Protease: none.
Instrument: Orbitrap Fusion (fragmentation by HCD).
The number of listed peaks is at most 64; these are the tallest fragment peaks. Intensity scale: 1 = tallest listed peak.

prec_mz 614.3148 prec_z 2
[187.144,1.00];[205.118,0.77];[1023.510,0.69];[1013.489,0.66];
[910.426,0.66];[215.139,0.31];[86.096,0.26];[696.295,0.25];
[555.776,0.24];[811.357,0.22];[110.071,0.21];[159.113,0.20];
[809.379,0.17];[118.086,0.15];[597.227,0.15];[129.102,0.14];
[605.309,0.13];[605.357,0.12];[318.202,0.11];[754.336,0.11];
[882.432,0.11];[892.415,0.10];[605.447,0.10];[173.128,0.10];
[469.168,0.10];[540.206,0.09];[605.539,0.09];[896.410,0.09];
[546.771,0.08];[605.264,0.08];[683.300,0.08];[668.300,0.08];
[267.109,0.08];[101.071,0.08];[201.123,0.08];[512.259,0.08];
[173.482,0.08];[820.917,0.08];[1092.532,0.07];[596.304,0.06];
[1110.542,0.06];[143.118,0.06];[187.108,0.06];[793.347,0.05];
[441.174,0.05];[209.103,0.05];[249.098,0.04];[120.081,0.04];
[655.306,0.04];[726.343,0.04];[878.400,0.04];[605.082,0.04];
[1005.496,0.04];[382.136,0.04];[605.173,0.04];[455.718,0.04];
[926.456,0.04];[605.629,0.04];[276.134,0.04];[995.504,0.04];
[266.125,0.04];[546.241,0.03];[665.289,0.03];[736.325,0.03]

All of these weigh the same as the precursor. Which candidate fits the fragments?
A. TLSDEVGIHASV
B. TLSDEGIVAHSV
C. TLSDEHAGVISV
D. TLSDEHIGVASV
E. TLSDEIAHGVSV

TLSDEHAGVISV, listed as C. The matched b and y ions number 10 for A, 10 for B, 16 for C, 11 for D and 10 for E.

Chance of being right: 99%
Fragment annotation: 187.144: a2, 205.118: y2, 1023.510: b10, 1013.489: y10, 910.426: b9, 215.139: b2, 86.096: immonium L/I, 555.776: b11^2+, 811.357: b8, 110.071: immonium H, 118.086: y1, 605.309: precursor-18^2+, 318.202: y3, 754.336: b7, 882.432: a9, 892.415: b9-18, 173.128: internal-LS-28, 469.168: internal-SDEH, 546.771: b11-18^2+, 683.300: b6, 267.109: internal-EH, 201.123: internal-LS, 512.259: b10^2+, 1092.532: b11-18, 1110.542: b11, 187.108: y2-18, 793.347: b8-18, 209.103: internal-HA, 249.098: internal-EH-18, 655.306: a6, 726.343: a7, 1005.496: b10-18, 382.136: internal-DEH, 455.718: b9^2+, 926.456: y9, 266.125: internal-HAG, 546.241: b5, 665.289: b6-18, 736.325: b7-18